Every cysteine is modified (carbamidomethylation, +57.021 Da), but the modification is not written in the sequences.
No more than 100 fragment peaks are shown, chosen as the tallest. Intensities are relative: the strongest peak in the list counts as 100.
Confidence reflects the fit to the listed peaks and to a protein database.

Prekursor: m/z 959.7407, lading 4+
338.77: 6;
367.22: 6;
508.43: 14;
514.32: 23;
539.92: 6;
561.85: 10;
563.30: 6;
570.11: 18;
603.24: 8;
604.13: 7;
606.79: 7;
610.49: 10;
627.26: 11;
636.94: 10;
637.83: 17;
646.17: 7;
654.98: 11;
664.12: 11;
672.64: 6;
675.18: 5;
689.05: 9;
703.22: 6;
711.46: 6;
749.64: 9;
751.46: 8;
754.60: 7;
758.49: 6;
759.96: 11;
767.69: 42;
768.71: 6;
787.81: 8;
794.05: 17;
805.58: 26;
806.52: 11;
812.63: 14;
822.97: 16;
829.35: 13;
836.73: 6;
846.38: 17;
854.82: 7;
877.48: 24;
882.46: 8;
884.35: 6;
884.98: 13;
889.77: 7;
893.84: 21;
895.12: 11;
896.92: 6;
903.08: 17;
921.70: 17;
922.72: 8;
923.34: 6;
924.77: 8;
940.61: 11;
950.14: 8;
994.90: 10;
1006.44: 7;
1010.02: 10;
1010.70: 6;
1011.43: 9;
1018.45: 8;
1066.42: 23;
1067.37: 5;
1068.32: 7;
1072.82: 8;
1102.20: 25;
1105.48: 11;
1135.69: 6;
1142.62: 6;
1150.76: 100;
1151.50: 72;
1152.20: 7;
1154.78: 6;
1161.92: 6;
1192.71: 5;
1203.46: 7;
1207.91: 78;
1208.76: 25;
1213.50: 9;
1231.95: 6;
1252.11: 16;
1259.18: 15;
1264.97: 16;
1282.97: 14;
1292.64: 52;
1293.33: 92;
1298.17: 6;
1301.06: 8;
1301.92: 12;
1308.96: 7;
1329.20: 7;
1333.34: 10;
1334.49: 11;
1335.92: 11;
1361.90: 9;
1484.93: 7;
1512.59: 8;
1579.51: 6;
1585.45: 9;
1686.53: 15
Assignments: 1512.59 = y12, 1066.42 = y18(2+), 1102.20 = y19(2+) +A, 1150.76 = y20(2+) +P, 767.69 = y20(3+), 1207.91 = y21(2+) +N[Deamidated], 1264.97 = y22(2+) +I, 1293.33 = y23(2+) +G, 570.11 = b9(2+), 654.98 = b11(2+) +LG, 994.90 = b18(2+), 1006.44 = b8-H2O
What it could be: {"FQEHLQLQNLGIN[Deamidated]PANIGFSTLTMESDKFICIR": "weak, 40%", "FQEHLQLQNLGINPANIGFSTLTMESDKFICIR as its M+1 isotope": "very weak, 20%", "FQEHLQLQN[Deamidated]LGINPANIGFSTLTMESDKFICIR": "very weak, 10%", "something else": "very weak, 30%"}
Neutral mass: 3834.934 Da

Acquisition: Sample species: Bos taurus. Sample conditions: material: brain cortex; health: healthy; treatment: aged (16-24 years). Proteins were digested with trypsin. MS instrument: LTQ Orbitrap | fragmentation: CID. The fragment scans are low resolution (about ±0.5 m/z).